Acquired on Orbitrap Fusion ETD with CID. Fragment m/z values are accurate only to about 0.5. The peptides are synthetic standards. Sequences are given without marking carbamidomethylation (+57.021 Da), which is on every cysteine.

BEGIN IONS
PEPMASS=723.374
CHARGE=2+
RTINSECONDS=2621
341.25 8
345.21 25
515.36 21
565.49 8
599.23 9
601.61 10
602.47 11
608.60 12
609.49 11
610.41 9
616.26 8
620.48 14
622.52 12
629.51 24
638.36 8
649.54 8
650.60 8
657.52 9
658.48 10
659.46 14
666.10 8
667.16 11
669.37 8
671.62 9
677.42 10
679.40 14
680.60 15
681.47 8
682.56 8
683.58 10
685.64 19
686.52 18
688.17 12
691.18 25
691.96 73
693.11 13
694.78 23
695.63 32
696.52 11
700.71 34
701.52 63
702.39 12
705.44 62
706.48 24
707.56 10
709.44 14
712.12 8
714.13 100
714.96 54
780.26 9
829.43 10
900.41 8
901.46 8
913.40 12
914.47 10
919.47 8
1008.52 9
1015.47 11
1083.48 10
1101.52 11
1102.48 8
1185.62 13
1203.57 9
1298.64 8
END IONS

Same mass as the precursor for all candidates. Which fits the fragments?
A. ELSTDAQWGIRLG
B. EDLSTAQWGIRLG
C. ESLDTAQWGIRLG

A (ELSTDAQWGIRLG).

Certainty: 0.99
Peak identities:
345.21: y3
515.36: y5
701.52: y6
829.43: y7
900.41: y8
1015.47: y9
1203.57: y11
602.47: y11²⁺
1101.52: b10
1185.62: y11-H2O
599.23: b6-H2O
913.40: b8-H2O
1083.48: b10-H2O
714.13: p-H2O²⁺
702.39: y6+i
1102.48: b10+i